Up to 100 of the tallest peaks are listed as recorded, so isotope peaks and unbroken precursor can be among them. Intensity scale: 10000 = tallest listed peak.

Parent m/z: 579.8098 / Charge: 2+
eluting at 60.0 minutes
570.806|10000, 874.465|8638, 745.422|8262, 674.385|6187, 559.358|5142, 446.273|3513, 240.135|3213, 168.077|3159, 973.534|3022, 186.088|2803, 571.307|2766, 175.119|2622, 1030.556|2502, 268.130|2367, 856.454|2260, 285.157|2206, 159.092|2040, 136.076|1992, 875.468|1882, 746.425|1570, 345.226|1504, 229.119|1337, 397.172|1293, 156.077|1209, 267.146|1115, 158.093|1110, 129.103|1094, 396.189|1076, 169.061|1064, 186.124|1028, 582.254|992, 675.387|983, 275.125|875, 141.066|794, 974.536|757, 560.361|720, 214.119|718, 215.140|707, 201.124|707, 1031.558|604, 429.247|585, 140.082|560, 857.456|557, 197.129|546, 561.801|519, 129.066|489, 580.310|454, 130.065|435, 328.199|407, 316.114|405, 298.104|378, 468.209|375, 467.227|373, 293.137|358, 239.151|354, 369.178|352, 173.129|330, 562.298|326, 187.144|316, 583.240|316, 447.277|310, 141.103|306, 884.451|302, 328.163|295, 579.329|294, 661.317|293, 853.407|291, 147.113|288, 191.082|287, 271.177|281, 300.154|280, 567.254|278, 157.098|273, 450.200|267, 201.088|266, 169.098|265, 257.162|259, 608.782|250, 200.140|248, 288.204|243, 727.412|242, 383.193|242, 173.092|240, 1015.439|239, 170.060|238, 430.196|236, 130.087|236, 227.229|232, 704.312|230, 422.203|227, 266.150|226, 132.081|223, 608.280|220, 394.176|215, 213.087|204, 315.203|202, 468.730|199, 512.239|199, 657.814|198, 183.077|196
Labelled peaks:
m/z 175.119: y1
m/z 288.204: y2
m/z 345.226: y3
m/z 446.273: y4
m/z 559.358: y5
m/z 674.385: y6
m/z 745.422: y7
m/z 874.465: y8
m/z 973.534: y9
m/z 1030.556: y10
m/z 186.088: b2
m/z 285.157: b3
m/z 271.177: y2-NH3
m/z 328.199: y3-NH3
m/z 429.247: y4-NH3
m/z 727.412: y7-H2O
m/z 856.454: y8-H2O
m/z 168.077: b2-H2O
m/z 169.061: b2-NH3
m/z 267.146: b3-H2O
m/z 268.130: b3-NH3
m/z 396.189: b4-H2O
m/z 397.172: b4-NH3
m/z 467.227: b5-H2O
m/z 468.209: b5-NH3
m/z 582.254: b6-H2O
m/z 583.240: b6-NH3
m/z 853.407: b9-H2O
m/z 158.093: a2
m/z 257.162: a3
m/z 570.806: precursor-H2O^2
m/z 129.103: internal GV-CO
m/z 157.098: internal GV
m/z 173.092: internal EA-CO
m/z 183.077: internal EA-H2O
m/z 187.144: internal IT-CO
m/z 197.129: internal IT-H2O
m/z 201.088: internal EA
m/z 201.124: internal VE-CO
m/z 215.140: internal IT
m/z 229.119: internal VE
m/z 298.104: internal EAD-H2O
m/z 300.154: internal VEA
m/z 316.114: internal EAD
m/z 447.277: y4+i
m/z 560.361: y5+i
m/z 571.307: precursor-H2O^2+i
m/z 675.387: y6+i
m/z 746.425: y7+i
m/z 857.456: y8-H2O+i
m/z 875.468: y8+i
m/z 974.536: y9+i
m/z 1031.558: y10+i
Best match: QGVEADITGLR 99%
Modifications: none; Molecular formula: C48H83N15O18; Theoretical neutral mass: 1157.6041 Da; Matched intensity: 80%; Bonds covered: 10 of 10; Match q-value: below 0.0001; Measured neutral mass: 1157.605 Da

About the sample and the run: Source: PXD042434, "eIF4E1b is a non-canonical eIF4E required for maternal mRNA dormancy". Species sampled: Danio rerio. The protein sample was treated with trypsin for digestion. Fragmentation type: HCD.